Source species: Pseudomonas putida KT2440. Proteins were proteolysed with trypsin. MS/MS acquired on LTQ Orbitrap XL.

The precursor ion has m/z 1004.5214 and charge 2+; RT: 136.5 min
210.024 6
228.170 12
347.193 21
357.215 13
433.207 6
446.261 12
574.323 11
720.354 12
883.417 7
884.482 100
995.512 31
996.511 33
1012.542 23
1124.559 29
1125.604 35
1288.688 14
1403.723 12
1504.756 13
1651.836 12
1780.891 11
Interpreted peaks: 228.170 -> b2, 347.193 -> y3, 357.215 -> b3, 446.261 -> y4, 574.323 -> y5, 720.354 -> b6, 883.417 -> b7, 884.482 -> y8, 995.512 -> prec-H2O(2+), 996.511 -> b8, 1012.542 -> y9, 1124.559 -> b9, 1125.604 -> y10, 1288.688 -> y11, 1403.723 -> y12, 1504.756 -> y13, 1651.836 -> y14, 1780.891 -> y15
Best candidate: VKEFTDYIQPNVQVAEK
Match probability: 0.99
Modified residues: none; Theoretical neutral mass: 2007.0313 Da; Mass error: -1.5 ppm; Share of listed intensity explained: 97%; Bond coverage: 11 of 16; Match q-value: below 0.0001; Protein: Methionine ABC transporter, periplasmic binding protein (metQ, Q88RL7); Protein positions: 50-66; Organism: Pseudomonas putida; Neutral mass: 2007.028 Da